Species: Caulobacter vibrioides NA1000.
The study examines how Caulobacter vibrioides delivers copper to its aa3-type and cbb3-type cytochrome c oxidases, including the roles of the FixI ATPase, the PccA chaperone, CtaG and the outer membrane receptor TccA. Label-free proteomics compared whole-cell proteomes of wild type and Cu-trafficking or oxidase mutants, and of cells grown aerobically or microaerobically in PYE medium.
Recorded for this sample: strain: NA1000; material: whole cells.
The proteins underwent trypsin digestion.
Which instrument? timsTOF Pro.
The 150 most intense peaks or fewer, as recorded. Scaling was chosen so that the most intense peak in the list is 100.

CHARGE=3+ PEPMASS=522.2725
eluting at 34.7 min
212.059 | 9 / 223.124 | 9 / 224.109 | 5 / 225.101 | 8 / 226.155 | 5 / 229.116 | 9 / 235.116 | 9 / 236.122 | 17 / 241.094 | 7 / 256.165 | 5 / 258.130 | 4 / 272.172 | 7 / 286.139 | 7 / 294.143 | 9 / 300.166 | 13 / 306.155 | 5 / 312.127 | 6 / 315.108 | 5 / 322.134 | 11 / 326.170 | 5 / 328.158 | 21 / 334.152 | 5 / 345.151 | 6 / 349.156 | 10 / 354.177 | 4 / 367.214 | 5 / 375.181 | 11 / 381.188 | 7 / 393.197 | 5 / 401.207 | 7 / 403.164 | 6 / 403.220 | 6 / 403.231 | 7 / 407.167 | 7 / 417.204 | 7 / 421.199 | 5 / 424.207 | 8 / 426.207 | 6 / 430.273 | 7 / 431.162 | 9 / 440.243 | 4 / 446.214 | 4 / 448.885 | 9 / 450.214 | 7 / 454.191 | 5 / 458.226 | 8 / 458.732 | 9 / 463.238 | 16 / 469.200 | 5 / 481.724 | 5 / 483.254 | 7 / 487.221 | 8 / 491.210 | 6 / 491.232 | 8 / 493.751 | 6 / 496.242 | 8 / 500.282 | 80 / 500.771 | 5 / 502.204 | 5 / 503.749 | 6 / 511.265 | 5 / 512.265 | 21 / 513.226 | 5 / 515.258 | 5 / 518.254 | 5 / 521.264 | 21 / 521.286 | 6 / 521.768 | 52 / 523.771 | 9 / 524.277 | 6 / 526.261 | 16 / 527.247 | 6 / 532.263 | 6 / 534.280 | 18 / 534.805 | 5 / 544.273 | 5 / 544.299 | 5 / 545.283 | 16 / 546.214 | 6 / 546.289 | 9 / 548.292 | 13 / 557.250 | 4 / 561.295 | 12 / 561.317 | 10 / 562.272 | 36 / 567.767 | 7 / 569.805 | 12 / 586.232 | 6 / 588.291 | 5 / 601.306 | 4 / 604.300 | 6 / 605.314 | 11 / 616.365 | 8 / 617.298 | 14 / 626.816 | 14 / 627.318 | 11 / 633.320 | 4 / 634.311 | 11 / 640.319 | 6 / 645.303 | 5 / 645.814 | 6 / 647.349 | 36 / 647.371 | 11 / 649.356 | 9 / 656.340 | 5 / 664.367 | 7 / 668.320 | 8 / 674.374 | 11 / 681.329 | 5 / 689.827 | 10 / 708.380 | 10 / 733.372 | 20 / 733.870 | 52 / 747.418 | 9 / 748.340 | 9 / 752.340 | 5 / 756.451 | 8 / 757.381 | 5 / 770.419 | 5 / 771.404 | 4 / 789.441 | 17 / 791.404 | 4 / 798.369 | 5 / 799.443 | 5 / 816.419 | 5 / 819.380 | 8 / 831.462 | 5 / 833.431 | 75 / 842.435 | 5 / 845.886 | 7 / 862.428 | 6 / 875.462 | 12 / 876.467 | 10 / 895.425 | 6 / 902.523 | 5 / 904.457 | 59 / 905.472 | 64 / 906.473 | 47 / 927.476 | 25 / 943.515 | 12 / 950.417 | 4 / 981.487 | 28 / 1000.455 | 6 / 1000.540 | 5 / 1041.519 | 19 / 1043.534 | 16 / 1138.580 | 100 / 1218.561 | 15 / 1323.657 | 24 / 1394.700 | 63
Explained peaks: 306.155 is int(PHA), 326.170 is int(PVE), 354.177 is int(AANP), 403.231 is y3, 483.254 is y4-NH3, 500.282 is y4, 512.265 is y8-H2O++, 626.816 is y10++, 627.318 is y10++ isotope, 647.349 is y5, 733.372 is y13++, 833.431 is y6, 904.457 is y7, 1041.519 is y8, 1138.580 is y9, 1323.657 is y11, 1394.700 is y12
Top hit: VAAANPHAWFPVER
Chance of being right: 0.99
Modifications: none
Theoretical neutral mass: 1563.7946 Da
Bond coverage: 11 of 13
Protein's organism: Caulobacter vibrioides